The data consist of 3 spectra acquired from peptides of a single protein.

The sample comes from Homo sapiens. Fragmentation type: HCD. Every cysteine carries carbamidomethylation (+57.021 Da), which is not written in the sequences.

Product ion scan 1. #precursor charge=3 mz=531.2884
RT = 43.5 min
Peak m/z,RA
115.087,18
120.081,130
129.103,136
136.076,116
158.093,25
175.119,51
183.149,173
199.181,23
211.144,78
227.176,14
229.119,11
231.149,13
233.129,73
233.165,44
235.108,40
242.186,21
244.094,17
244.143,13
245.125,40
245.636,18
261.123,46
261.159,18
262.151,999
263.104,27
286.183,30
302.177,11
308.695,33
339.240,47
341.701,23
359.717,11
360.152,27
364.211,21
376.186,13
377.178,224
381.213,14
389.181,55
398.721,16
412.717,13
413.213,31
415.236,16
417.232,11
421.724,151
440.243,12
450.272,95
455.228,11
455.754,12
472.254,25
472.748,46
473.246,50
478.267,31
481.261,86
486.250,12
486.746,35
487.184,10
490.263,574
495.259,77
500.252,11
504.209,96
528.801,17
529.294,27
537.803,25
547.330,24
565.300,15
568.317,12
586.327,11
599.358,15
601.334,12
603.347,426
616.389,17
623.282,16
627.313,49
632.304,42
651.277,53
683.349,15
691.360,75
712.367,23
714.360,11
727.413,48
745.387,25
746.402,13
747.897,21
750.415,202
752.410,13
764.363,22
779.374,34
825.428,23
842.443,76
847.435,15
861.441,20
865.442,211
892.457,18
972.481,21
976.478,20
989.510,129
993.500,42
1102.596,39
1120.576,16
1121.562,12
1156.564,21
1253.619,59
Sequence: PLKPYQDFIIDSR (99%)
Peak labels: 175.12 is y1 +R, 262.15 is y2 +S, 377.18 is y3 +D, 490.26 is y4 +I, 245.64 is y4(2+), 603.35 is y5 +I, 302.18 is y5(2+), 750.42 is y6 +F, 865.44 is y7 +D, 993.50 is y8 +Q, 1156.56 is y9 +Y, 1253.62 is y10 +P, 627.31 is y10(2+), 691.36 is y11(2+) +K, 747.90 is y12(2+) +L, 211.14 is b2 +PL, 339.24 is b3 +K, 599.36 is b5 +PY, 727.41 is b6 +Q, 364.21 is b6(2+), 842.44 is b7 +D, 421.72 is b7(2+), 989.51 is b8 +F, 495.26 is b8(2+), 1102.60 is b9 +I, 158.09 is y1-17, 244.14 is y2-18, 245.13 is y2-17, 360.15 is y3-17, 472.25 is y4-18, 847.44 is y7-18, 976.48 is y8-17, 412.72 is b7-18(2+), 413.21 is b7-17(2+), 972.48 is b8-17, 486.25 is b8-18(2+), 486.75 is b8-17(2+), 183.15 is a2, 199.18 is int. II-28, 227.18 is int. II, 229.12 is int. ID, 233.13 is int. PY-28, 233.17 is int. FI-28, 235.11 is int. DF-28, 242.19 is int. LK, 244.09 is int. QD, 261.12 is int. PY, 261.16 is int. FI, 263.10 is int. DF, 376.19 is int. DFI, 389.18 is int. PYQ, 504.21 is int. PYQD, 651.28 is int. PYQDF, 764.36 is int. PYQDFI, 120.08 is imm F, 136.08 is imm Y

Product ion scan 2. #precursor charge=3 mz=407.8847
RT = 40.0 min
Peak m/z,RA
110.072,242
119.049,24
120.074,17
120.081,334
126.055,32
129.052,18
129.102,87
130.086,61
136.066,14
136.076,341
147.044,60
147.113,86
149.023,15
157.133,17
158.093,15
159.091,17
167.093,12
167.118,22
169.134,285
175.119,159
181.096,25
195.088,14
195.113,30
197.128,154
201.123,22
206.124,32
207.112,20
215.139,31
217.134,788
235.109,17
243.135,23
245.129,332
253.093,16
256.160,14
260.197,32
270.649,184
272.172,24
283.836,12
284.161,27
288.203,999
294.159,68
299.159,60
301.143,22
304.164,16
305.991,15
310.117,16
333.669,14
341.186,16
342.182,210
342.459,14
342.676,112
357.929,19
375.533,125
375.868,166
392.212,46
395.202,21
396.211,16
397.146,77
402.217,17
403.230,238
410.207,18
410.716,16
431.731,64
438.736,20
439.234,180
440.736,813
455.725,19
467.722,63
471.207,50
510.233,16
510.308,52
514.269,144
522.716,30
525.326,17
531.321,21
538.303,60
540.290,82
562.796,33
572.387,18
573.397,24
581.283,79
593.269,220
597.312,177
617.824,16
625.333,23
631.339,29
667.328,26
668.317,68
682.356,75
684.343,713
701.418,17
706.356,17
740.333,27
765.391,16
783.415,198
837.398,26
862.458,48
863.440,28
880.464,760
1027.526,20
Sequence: PPFPVSGHDIR (99%)
Peak labels: 175.12 is y1 +R, 288.20 is y2 +I, 403.23 is y3 +D, 540.29 is y4 +H, 270.65 is y4(2+), 597.31 is y5 +G, 299.16 is y5(2+), 684.34 is y6 +S, 342.68 is y6(2+), 783.42 is y7 +V, 392.21 is y7(2+), 880.46 is y8 +P, 440.74 is y8(2+), 294.16 is y8(3+), 1027.53 is y9 +F, 514.27 is y9(2+), 562.80 is y10(2+) +P, 375.53 is y10(3+), 195.11 is b2 +PP, 342.18 is b3 +F, 439.23 is b4 +P, 538.30 is b5 +V, 625.33 is b6 +S, 682.36 is b7 +G, 410.21 is b8(2+) +H, 467.72 is b9(2+) +D, 158.09 is y1-17, 333.67 is y6-18(2+), 862.46 is y8-18, 863.44 is y8-17, 431.73 is y8-18(2+), 167.12 is a2, 510.31 is a5, 167.09 is int. GH-28, 169.13 is int. PV-28, 195.09 is int. GH, 197.13 is int. PV, 217.13 is int. PF-28, 245.13 is int. PF, 253.09 is int. HD, 284.16 is int. PVS, 310.12 is int. GHD, 397.15 is int. SGHD, 593.27 is int. PVSGHD, 110.07 is imm H, 120.08 is imm F, 375.87 is y10(3+)+i

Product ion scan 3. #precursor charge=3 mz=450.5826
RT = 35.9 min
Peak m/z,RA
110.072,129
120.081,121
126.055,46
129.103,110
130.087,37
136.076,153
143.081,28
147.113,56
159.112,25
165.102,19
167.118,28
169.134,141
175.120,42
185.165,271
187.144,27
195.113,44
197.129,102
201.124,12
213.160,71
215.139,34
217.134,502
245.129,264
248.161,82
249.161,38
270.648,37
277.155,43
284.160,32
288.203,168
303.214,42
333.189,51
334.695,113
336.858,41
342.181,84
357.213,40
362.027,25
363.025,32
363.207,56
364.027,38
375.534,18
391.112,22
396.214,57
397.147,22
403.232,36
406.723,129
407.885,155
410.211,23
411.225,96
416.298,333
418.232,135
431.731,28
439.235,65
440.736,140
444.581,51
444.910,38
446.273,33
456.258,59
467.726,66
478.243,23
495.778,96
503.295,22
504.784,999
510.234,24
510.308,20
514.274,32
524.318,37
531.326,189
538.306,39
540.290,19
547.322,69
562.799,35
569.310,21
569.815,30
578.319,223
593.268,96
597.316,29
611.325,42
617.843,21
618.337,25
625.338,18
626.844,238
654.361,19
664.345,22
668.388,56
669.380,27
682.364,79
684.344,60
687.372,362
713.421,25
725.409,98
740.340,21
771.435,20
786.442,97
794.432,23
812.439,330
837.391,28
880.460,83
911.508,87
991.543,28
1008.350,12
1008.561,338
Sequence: PPFPVSGHDIRK (99%)
Peak labels: 147.11 is y1 +K, 303.21 is y2 +R, 416.30 is y3 +I, 531.33 is y4 +D, 668.39 is y5 +H, 334.70 is y5(2+), 725.41 is y6 +G, 363.21 is y6(2+), 812.44 is y7 +S, 406.72 is y7(2+), 911.51 is y8 +V, 456.26 is y8(2+), 1008.56 is y9 +P, 504.78 is y9(2+), 336.86 is y9(3+), 578.32 is y10(2+) +F, 626.84 is y11(2+) +P, 418.23 is y11(3+), 195.11 is b2 +PP, 342.18 is b3 +F, 439.24 is b4 +P, 538.31 is b5 +V, 625.34 is b6 +S, 682.36 is b7 +G, 410.21 is b8(2+) +H, 467.73 is b9(2+) +D, 129.10 is y1-18, 130.09 is y1-17, 794.43 is y7-18, 991.54 is y9-17, 495.78 is y9-18(2+), 569.31 is y10-18(2+), 617.84 is y11-18(2+), 618.34 is y11-17(2+), 664.35 is b7-18, 167.12 is a2, 510.31 is a5, 654.36 is a7, 444.58 is prec-18(3+), 444.91 is prec-17(3+), 169.13 is int. PV-28, 197.13 is int. PV, 217.13 is int. PF-28, 245.13 is int. PF, 284.16 is int. PVS, 397.15 is int. SGHD, 478.24 is int. PVSGH, 593.27 is int. PVSGHD, 110.07 is imm H, 120.08 is imm F

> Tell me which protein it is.
CCA tRNA nucleotidyltransferase 1, mitochondrial (TRNT1, Q96Q11).

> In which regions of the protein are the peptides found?
PLKPYQDFIIDSR (342-354), PPFPVSGHDIR (384-394), PPFPVSGHDIRK (384-395).

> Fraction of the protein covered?
25 of 434 residues covered (6%).